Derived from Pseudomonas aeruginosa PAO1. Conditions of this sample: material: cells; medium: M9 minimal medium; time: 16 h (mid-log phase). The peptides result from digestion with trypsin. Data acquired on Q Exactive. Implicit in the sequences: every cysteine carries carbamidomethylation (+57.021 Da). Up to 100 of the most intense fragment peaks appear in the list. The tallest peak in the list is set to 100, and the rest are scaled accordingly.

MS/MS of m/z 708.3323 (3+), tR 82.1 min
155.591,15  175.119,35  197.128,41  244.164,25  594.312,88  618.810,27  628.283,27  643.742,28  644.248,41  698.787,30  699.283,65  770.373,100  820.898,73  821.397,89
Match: (pyro)-QIEETTSDYDREKLQER (0.90)
Mods: cyclisation to pyroglutamate on the N-terminus; Theoretical neutral mass: 2121.9815 Da; Observed mass: 2121.975 Da
Fragment ions:
175.119,y1 +R
618.810,y9(2+)
770.373,y12(2+) +TSD
820.898,y13(2+) +T
197.128,a2
821.397,y13(2+) isotope